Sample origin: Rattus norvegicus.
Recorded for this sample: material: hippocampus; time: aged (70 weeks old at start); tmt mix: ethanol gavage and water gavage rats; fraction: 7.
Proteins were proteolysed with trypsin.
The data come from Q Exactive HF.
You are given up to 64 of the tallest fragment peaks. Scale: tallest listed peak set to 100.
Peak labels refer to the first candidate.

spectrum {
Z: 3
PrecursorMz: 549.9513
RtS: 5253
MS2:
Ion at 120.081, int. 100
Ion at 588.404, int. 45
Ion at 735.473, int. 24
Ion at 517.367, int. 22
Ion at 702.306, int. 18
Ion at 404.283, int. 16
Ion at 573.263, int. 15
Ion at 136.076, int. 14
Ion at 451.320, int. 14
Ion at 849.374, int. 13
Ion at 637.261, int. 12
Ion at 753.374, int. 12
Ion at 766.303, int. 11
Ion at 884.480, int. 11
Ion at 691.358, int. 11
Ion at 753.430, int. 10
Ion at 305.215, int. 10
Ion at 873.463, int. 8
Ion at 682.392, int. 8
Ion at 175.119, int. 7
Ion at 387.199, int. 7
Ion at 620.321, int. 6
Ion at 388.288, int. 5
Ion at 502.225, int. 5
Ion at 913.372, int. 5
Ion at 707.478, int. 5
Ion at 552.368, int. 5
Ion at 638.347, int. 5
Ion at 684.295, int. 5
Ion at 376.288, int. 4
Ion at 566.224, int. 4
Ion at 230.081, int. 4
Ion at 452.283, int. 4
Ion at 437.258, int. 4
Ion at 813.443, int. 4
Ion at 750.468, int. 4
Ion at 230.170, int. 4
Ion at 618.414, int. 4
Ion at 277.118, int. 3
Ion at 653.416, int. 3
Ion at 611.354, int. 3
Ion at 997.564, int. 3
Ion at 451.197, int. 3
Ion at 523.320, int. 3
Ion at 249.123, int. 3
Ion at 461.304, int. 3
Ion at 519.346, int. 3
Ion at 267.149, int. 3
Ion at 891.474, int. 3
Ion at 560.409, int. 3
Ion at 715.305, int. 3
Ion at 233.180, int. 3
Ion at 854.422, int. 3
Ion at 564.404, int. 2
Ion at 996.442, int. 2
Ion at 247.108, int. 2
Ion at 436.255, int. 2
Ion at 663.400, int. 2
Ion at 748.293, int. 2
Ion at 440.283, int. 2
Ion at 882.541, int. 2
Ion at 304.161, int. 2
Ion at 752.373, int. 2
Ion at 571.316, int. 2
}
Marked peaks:
imm F	120.081
y1	175.119
internal FE-CO	249.123
internal FE	277.118
y2	304.161
intact tag	305.215
a1	376.288
y3-CH4SO	387.199
b1	404.283
y3	451.197
y4-CH4SO	502.225
b2	517.367
a3	560.409
y4	566.224
y5-CH4SO	573.263
b3	588.404
y5	637.261
y6-CH4SO	702.306
a4	707.478
b4	735.473
y6-H2O	748.293
y6	766.303
y7-CH4SO	849.374
b5	882.541
y7	913.372
y8-CH4SO	996.442
Proposed peptides:
1. (+304.21)-VLAFFEADM(+15.99)ER: near certain
Calculated monoisotopic mass: 1646.8299 Da | Explained intensity: 65% | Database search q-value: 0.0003 | From protein: KIF-binding protein (Kifbp, Q4G074) | Protein's organism: Rattus norvegicus | Measured neutral mass: 1646.832 Da | Order not shown by the fragments: none